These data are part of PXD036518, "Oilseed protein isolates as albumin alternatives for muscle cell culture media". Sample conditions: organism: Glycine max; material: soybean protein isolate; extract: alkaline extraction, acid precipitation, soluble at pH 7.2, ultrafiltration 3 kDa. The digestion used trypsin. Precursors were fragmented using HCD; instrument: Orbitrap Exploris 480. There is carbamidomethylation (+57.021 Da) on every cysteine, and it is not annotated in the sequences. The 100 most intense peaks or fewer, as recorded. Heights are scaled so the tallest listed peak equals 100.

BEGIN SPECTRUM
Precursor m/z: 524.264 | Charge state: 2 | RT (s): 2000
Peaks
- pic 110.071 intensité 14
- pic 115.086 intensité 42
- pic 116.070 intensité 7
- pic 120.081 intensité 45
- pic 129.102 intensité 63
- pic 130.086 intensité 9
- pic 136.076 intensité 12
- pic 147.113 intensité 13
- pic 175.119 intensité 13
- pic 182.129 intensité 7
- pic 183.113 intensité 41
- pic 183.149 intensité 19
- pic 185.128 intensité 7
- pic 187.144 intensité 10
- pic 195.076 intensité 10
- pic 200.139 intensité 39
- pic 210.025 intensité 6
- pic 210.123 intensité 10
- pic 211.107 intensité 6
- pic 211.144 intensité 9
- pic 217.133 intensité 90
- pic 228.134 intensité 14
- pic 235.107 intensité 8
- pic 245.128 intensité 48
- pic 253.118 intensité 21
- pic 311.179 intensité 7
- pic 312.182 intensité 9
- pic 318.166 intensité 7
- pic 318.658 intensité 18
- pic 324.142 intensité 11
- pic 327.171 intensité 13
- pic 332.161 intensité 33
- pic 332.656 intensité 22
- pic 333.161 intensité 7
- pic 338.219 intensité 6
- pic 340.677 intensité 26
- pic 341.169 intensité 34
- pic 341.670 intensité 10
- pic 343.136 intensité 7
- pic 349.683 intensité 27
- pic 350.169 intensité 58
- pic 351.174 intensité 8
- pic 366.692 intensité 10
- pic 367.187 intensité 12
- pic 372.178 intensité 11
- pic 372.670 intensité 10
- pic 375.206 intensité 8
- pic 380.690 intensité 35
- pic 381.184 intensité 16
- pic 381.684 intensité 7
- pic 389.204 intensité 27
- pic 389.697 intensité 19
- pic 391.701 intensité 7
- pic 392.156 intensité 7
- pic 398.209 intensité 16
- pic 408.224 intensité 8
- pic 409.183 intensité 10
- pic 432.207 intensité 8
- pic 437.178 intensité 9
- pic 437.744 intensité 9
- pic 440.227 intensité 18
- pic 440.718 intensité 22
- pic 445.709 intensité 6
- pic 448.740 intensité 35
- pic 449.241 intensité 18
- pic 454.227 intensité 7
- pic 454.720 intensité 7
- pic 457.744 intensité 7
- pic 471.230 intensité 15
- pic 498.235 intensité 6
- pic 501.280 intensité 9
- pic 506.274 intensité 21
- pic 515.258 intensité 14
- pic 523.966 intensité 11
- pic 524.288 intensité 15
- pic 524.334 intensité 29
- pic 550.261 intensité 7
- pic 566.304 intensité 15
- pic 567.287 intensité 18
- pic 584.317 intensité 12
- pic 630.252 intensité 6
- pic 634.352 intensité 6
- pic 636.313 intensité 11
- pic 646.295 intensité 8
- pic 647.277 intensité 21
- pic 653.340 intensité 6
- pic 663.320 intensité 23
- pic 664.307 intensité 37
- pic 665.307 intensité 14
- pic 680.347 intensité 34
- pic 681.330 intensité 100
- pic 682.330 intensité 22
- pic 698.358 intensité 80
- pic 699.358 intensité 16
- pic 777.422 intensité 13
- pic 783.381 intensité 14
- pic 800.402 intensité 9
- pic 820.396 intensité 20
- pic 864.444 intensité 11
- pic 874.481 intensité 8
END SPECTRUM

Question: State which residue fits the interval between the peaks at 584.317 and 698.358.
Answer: The spacing of 114.041 matches asparagine (N), whose residue mass is 114.043.

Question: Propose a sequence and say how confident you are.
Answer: QVKNNNPFS (prob. 95%)

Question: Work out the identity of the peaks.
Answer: 120.081 -> imm F, 200.139 -> a2+, 210.123 -> b2-H2O+, 211.107 -> b2-NH3+, 228.134 -> b2+, 235.107 -> y2-H2O+, 253.118 -> y2+, 332.161 -> y3-H2O+, 338.219 -> b3-H2O+, 340.677 -> b6-H2O++, 341.169 -> b6-NH3++, 341.670 -> b6-NH3++ M+1, 343.136 -> internal-NNN, 349.683 -> b6++, 350.169 -> y3+, 351.174 -> y3+ M+1, 389.204 -> b7-H2O++, 389.697 -> b7-NH3++, 398.209 -> b7++, 471.230 -> internal-KNNN, 515.258 -> parent-H2O++, 566.304 -> b5-H2O+, 567.287 -> b5-NH3+, 584.317 -> b5+, 680.347 -> b6-H2O+, 681.330 -> b6-NH3+, 682.330 -> b6-NH3+ M+1, 698.358 -> b6+, 699.358 -> b6+ M+1, 820.396 -> y7+

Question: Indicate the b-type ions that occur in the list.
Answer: b2, b5, b6 and b7.

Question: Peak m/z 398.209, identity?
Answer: The peak at m/z 398.209 is the ion b7++, which here means the first 7 residues (QVKNNNP), charge 2+.

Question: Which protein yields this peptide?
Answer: Glycinin G2 (GY2, P04405, Glycine max), residues 463 to 471; number of other genes with the same peptide: 1.